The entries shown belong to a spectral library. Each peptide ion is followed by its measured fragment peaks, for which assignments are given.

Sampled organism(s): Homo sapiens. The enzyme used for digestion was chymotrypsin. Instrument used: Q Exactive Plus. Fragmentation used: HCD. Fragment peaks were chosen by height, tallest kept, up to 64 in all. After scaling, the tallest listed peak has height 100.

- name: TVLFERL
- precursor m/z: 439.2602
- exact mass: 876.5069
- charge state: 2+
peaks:
101.071 [8]
102.055 [1] "immonium E"
103.054 [2]
104.053 [1]
110.072 [10]
120.081 [36] "immonium F"
128.107 [4]
129.102 [11]
130.065 [1]
132.102 [5] "y(1)"
136.076 [6]
150.058 [1]
155.118 [2]
157.133 [2]
159.092 [2]
165.102 [4]
166.086 [8]
173.128 [100] "a(2)"
185.165 [2] "int. VL-CO"
188.070 [3]
199.180 [1]
201.123 [29] "b(2)"
205.099 [2]
207.113 [1]
213.159 [1] "int. VL"
226.119 [1]
233.165 [4] "int. LF-CO"
244.129 [1]
261.159 [3] "int. LF"
269.124 [1]
271.177 [2] "y(2)-NH3"
276.134 [2]
288.203 [4] "y(2)"
314.208 [1] "b(3)"
339.203 [2] "y(5)²⁺"
357.212 [1]
390.204 [1] "int. LFE"
400.220 [1] "y(3)-NH3"
417.246 [7] "y(3)"
433.221 [2] "int. FER"
451.231 [3]
470.303 [1]
515.270 [1]
519.258 [1]
529.280 [2]
543.240 [1]
546.305 [2] "y(4)-H2O"
547.289 [2] "y(4)-NH3"
553.335 [1]
560.352 [2]
564.314 [41] "y(4)"
601.319 [1]
601.832 [1]
620.343 [1]
622.336 [2]
632.339 [2]
660.375 [2] "y(5)-NH3"
677.398 [79] "y(5)"
712.417 [1]
776.465 [2] "y(6)"
END
How sure: near certain, 98%

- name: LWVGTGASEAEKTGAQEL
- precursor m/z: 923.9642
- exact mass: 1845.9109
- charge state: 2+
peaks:
101.071 [4] "immonium Q"
110.072 [5]
120.081 [3]
129.102 [10]
130.065 [7]
132.081 [5]
132.102 [5] "y(1)"
141.102 [30]
156.076 [4]
159.092 [11] "immonium W"
187.087 [10]
197.129 [3]
204.087 [3]
210.025 [6]
227.101 [4]
229.155 [7]
230.114 [3] "int. TGA"
240.134 [4]
243.134 [10] "y(2)-H2O"
258.109 [4] "int. QE"
258.160 [3] "int. WV-CO"
272.176 [37] "a(2)"
282.181 [4]
286.155 [3] "int. WV"
287.133 [3] "int. GTGA"
300.171 [100] "b(2)"
347.138 [6]
368.194 [3]
371.194 [5] "y(3)-H2O"
399.241 [9] "b(3)"
442.209 [4]
456.262 [5] "b(4)"
469.245 [3]
529.314 [3]
614.330 [3] "b(6)"
615.314 [5] "b(12)²⁺"
618.308 [4] "y(6)"
655.314 [3]
667.363 [4] "b(7)-H2O"
746.405 [16] "y(7)"
765.377 [5] "y(16)-H2O²⁺"
774.372 [8] "y(16)²⁺"
815.387 [4]
824.387 [4]
831.392 [3]
833.395 [8]
853.212 [5]
875.444 [10] "y(8)"
882.403 [4]
896.247 [3]
902.431 [4]
946.483 [14] "y(9)"
1031.485 [4]
1075.528 [8] "y(10)"
1159.540 [4]
1162.562 [22] "y(11)"
1188.552 [4]
1233.598 [8] "y(12)"
1290.618 [19] "y(13)"
1391.673 [8] "y(14)"
1430.683 [5] "y(15)-H2O"
1431.664 [5] "y(15)-NH3"
1448.688 [29] "y(15)"
1547.752 [14] "y(16)"
END
How sure: near certain, 99%